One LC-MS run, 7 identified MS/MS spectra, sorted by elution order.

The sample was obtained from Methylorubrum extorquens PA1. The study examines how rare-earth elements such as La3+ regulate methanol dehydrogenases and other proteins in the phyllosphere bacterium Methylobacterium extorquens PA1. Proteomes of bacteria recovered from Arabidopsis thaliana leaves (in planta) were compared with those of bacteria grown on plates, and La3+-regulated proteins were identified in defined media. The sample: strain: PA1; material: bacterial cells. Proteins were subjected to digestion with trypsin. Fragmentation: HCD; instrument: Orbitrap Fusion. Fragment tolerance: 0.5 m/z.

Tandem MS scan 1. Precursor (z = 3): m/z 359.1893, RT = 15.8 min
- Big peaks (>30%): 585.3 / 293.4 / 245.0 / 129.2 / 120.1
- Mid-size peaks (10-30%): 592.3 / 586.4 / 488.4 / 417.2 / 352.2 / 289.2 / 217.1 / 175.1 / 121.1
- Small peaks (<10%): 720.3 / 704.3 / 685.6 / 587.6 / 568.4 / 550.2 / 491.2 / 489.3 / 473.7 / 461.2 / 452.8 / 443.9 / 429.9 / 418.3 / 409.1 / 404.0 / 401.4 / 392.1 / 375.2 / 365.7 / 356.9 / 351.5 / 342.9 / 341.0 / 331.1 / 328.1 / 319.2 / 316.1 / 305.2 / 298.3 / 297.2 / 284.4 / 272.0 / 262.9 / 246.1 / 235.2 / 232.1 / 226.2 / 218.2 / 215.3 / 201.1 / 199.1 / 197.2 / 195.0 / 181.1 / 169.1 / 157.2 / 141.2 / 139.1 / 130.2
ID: FDEVPAKGGR
Est. probability: 99%
Elemental formula: C47H74N14O15 | Precursor neutral mass: 1074.546 Da
Peak identities: 120.1 (immonium F), 585.3 (y(6)), 293.4 (y(6)++), 245.0 (y(5)++), 586.4 (y(6) isotope), 175.1 (y(1)), 488.4 (y(5)), 417.2 (y(4)), 289.2 (y(3)), 491.2 (b(4)), 157.2 (y(1)-H2O), 232.1 (y(2)), 392.1 (b(3))

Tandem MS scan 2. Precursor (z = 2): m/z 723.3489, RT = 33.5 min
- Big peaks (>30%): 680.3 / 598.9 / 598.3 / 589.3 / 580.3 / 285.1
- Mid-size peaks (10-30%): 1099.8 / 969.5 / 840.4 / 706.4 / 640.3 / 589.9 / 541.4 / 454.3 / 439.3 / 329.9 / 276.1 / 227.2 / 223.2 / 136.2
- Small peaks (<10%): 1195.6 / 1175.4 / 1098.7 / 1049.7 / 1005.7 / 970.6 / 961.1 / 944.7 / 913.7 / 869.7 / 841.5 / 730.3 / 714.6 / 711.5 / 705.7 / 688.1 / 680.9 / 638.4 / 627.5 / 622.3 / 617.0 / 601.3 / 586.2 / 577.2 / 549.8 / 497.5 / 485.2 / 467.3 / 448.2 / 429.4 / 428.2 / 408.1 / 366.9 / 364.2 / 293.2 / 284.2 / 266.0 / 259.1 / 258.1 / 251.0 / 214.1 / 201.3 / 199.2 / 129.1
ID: SYPEEEAVSGIHK
Est. probability: 99%
Elemental formula: C63H96N16O23 | Precursor neutral mass: 1444.683 Da
Peak identities: 598.3 (y(11)++), 680.3 (y(12)++), 589.3 (y(11)-H2O++ or b(5)-NH3), 223.2 (a(2)), 541.4 (y(5)), 969.5 (y(9)), 840.4 (y(8)), 136.2 (immonium Y), 640.3 (y(6)), 454.3 (y(4)), 970.6 (y(9) isotope), 251.0 (b(2)), 711.5 (y(7)), 1195.6 (y(11)), 284.2 (y(2)), 841.5 (y(8) isotope), 549.8 (y(10)++), 129.1 (y(1)-H2O), 622.3 (y(6)-H2O), 1098.7 (y(10))

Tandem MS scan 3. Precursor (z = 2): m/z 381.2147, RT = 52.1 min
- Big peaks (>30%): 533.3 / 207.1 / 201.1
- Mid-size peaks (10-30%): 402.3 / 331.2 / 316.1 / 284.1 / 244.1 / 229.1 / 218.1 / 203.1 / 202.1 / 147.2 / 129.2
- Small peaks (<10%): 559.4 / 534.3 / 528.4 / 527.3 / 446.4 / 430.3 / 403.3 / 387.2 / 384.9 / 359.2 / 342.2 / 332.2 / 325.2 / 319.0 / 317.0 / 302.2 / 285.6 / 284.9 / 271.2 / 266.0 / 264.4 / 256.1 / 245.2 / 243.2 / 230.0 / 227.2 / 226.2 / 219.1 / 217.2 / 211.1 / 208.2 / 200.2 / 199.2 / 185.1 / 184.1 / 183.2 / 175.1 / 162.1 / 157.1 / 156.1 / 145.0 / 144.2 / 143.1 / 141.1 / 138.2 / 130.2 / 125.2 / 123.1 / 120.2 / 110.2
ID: DLMALAK
Est. probability: 98%
Elemental formula: C33H60N8O10S | Precursor neutral mass: 760.415 Da
Peak identities: 201.1 (a(2)), 533.3 (y(5)), 218.1 (y(2)), 402.3 (y(4)), 147.2 (y(1)), 129.2 (y(1)-H2O), 229.1 (b(2)), 331.2 (y(3)), 534.3 (y(5) isotope), 200.2 (y(2)-H2O), 211.1 (b(2)-H2O)

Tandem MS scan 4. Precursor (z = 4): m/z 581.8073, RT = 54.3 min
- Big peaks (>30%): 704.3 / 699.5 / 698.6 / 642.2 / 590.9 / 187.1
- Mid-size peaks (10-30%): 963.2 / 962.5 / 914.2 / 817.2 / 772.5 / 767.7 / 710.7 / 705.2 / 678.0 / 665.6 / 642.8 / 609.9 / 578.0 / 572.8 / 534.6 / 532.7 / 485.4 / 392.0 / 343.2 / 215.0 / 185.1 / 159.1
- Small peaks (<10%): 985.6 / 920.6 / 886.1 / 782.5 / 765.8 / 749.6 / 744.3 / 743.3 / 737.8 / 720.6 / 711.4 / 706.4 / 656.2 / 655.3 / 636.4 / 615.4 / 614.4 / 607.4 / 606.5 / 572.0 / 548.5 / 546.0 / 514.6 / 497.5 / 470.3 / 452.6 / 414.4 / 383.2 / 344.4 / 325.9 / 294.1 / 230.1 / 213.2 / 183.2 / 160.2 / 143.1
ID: TLWPGHVNPRPTWPAEAAPAR
Est. probability: 99%
Elemental formula: C107H158N32O27 | Precursor neutral mass: 2323.200 Da
Peak identities: 704.3 (y(19)+++), 187.1 (a(2)), 642.2 (y(18)+++), 590.9 (y(16)+++), 159.1 (immonium W), 914.2 (y(17)++), 710.7 (y(13)++), 767.7 (y(14)++), 485.4 (y(5)), 215.0 (b(2)), 962.5 (y(18)++), 817.2 (y(15)++), 609.9 (y(17)+++), 343.2 (y(3)), 392.0 (y(8)++), 614.4 (y(6)), 782.5 (y(8)), 383.2 (b(3)-H2O), 920.6 (b(16)++), 470.3 (a(4)), 414.4 (y(4))

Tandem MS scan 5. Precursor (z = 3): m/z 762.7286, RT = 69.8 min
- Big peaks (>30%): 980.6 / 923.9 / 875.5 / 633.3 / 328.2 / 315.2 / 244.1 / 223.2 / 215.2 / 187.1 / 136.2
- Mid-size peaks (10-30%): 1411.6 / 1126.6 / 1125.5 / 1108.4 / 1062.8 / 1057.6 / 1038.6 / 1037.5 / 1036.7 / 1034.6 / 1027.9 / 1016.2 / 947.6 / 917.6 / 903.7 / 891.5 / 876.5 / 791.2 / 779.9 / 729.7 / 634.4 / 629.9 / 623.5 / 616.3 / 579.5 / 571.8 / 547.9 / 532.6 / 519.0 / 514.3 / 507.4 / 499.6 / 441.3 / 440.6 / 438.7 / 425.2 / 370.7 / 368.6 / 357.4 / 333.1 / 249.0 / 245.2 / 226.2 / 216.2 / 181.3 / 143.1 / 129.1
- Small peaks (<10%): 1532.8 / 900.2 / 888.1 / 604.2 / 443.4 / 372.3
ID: TLIIADKGSYVSYLEGC[Carbamidomethyl]TAPK
Est. probability: 99%
Elemental formula: C102H164N24O33S | Precursor neutral mass: 2285.164 Da
Peak identities: 187.1 (a(2)), 215.2 (b(2)), 244.1 (y(2)), 136.2 (immonium Y), 633.3 (y(6)), 875.5 (y(8)), 328.2 (b(3)), 923.9 (y(17)++), 315.2 (y(3)), 634.4 (y(6) isotope), 1125.5 (y(10)), 441.3 (b(4)), 876.5 (y(8) isotope), 1038.6 (y(9)), 129.1 (y(1)-H2O), 226.2 (y(2)-H2O), 1036.7 (y(19)++), 1126.6 (y(10) isotope), 888.1 (y(16)++)

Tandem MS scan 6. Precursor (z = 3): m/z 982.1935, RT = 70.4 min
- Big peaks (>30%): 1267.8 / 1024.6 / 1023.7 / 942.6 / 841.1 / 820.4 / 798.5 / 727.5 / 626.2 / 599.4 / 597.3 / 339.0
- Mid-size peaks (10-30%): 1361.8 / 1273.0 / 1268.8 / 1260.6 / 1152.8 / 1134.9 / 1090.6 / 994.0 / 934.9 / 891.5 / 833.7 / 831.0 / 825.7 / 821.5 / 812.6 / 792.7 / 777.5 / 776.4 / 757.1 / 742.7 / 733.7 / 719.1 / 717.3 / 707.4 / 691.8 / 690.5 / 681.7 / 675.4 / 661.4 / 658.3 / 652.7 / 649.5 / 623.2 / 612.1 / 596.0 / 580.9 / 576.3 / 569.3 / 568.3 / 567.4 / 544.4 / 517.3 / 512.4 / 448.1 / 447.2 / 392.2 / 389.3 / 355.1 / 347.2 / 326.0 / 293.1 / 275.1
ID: GRPSVAPASAAVEGVYAPLQPGAAGAPVLDR
Est. probability: 90%
Elemental formula: C130H210N38O40 | Precursor neutral mass: 2943.559 Da
Peak identities: 1023.7 (y(11)), 626.2 (b(14)++), 727.5 (y(7)), 1024.6 (y(11) isotope), 599.4 (y(5)), 798.5 (y(8)), 841.1 (b(18)++), 597.3 (b(13)++), 512.4 (y(11)++), 675.4 (b(15)++), 1361.8 (y(14)), 792.7 (b(17)++), 757.1 (b(16)++), 717.3 (y(15)++), 681.7 (y(14)++)

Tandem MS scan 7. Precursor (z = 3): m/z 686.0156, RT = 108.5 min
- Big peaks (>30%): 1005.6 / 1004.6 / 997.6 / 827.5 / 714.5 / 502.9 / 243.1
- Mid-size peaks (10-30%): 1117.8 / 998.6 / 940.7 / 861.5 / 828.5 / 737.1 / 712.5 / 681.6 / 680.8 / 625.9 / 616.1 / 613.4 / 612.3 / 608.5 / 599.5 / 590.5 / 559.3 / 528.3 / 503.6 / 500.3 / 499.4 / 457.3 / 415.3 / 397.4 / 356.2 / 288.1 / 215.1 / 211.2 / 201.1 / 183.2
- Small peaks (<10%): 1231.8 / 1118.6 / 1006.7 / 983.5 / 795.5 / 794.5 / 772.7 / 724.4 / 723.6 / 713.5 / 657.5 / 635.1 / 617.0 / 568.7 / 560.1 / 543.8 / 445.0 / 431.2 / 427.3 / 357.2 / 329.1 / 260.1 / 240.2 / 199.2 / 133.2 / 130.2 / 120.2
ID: TWFASIYNVLFGEAQGPR
Est. probability: 90%
Elemental formula: C97H138N24O26 | Precursor neutral mass: 2055.025 Da
Peak identities: 714.5 (y(7)), 861.5 (y(8)), 528.3 (y(5)), 288.1 (b(2)), 457.3 (y(4)), 260.1 (a(2)), 329.1 (y(3)), 120.2 (immonium F), 723.6 (y(13)-H2O++), 983.5 (b(8)), 657.5 (y(6))